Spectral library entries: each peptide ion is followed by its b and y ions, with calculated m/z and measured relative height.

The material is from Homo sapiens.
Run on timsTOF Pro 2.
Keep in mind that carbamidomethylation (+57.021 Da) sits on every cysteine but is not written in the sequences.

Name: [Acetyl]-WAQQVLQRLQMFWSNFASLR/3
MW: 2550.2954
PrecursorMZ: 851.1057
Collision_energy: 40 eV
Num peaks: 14
583.327 337 b9^2
693.835 438 y11^2
750.377 999 y12^2
786.411 422 b12^2
879.451 326 b13^2
892.457 187 y14^2
896.462 395 b7
980.495 443 y8
1052.564 230 b8
1062.562 791 y17^2
1127.563 230 y9
1165.648 203 b9
1386.662 139 y11
1499.746 363 y12

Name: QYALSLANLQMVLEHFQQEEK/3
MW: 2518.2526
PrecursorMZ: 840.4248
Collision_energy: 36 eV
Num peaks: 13
292.129 939 b2
363.166 811 b3
476.250 470 b4
709.343 982 y11^2
808.384 555 y6
922.454 973 y15^2
945.442 999 y7
978.996 726 y16^2
1022.512 538 y17^2
1079.054 734 y18^2
1114.573 811 y19^2
1187.569 598 y9
1545.737 828 y12

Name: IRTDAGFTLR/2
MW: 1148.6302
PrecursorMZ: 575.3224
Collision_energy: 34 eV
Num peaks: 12
389.251 682 y3
486.267 999 b4
536.319 811 y4
557.304 989 b5
593.341 564 y5
614.326 732 b6
664.378 732 y6
761.394 781 b7
779.405 514 y7
862.442 910 b8
880.452 485 y8
975.526 287 b9

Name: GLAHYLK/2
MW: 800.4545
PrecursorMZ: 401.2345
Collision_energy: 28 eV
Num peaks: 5
423.260 602 y3
542.272 343 b5
560.319 285 y4
631.356 999 y5
655.356 347 b6

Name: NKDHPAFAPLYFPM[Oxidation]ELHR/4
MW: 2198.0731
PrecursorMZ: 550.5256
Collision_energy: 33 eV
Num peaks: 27
296.646 350 b5^2
312.178 208 y2
358.172 544 b3
399.700 479 y6^2
425.262 330 y3
441.217 305 b8^2
473.234 451 y7^2
489.743 562 b9^2
495.231 482 b4
546.285 281 b10^2
554.305 337 y4
592.284 205 b5
611.308 194 y9^2
663.321 212 b6
701.340 389 y5
701.351 316 b12^2
798.393 999 y6
810.389 232 b7
823.395 125 b14^2
881.426 635 b8
945.461 163 y7
978.975 31 y16^2
1091.563 177 b10
1108.524 194 y8
1221.609 316 y9
1254.627 250 b11
1318.661 80 y10

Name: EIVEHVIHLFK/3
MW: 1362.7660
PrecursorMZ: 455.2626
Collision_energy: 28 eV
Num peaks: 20
243.134 698 b2
294.181 999 y2
378.742 500 y6^2
407.265 585 y3
410.732 431 b7^2
447.271 829 y7^2
471.245 403 b4
479.261 148 b8^2
511.793 840 y8^2
544.324 125 y4
561.327 914 y9^2
608.304 454 b5
617.869 500 y10^2
657.408 431 y5
707.372 380 b6
756.477 607 y6
820.456 346 b7
893.536 392 y7
957.515 267 b8
1022.578 585 y8

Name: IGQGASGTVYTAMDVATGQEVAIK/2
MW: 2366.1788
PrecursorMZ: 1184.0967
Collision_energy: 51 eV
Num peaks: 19
331.234 765 y3
514.262 515 b6
571.283 827 b7
687.404 999 y6
744.425 476 y7
771.400 734 b9
845.473 414 y8
916.510 788 y9
934.463 539 b10
1015.578 492 y10
1035.510 632 b11
1106.548 304 b12
1130.605 382 y11
1237.588 640 b13
1261.646 343 y12
1332.683 421 y13
1352.615 187 b14
1433.730 780 y14
1451.683 70 b15

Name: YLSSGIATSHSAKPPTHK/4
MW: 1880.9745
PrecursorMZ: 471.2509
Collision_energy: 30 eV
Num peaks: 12
284.172 734 y2
389.732 513 y7^2
482.272 778 y4
579.325 973 y5
595.817 884 y11^2
631.336 911 y12^2
692.361 973 b7
707.420 999 y6
716.389 699 y14^2
865.489 336 y8
1002.548 398 y9
1261.665 186 y12

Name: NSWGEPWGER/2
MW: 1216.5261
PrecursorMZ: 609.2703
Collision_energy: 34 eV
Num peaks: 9
361.183 420 y3
388.162 383 b3
445.183 261 b4
547.262 191 y4
644.315 999 y5
773.358 247 y6
830.379 775 y7
1016.458 360 y8
1103.490 205 y9